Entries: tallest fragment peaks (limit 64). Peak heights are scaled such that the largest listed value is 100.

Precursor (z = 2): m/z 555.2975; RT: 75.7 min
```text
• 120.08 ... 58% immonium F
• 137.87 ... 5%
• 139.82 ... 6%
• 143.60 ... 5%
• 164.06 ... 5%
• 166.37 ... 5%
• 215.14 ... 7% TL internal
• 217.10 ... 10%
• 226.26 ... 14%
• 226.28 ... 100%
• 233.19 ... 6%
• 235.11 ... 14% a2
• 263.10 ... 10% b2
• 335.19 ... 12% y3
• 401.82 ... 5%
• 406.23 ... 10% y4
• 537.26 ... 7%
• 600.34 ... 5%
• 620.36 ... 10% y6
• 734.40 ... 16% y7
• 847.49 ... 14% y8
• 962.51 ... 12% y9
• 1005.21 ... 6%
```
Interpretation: FDLNTLASTK
Assignment confidence: very strong
Modified residues: none | Monoisotopic mass: 1108.5764 Da | Precursor mass error: +3.6 ppm | Intensity explained: 47% | Taxon: Chlamydomonas reinhardtii | Residues the ladder does not order: T5-L6, S8-K10

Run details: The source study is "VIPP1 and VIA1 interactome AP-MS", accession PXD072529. Species in the dataset: Synechocystis sp. PCC 6803 and Chlamydomonas reinhardtii. Recorded for this sample: extract: co-immunoprecipitation eluate, in-gel trypsin digest. Protein digestion was performed with trypsin. Precursor fragmentation: HCD.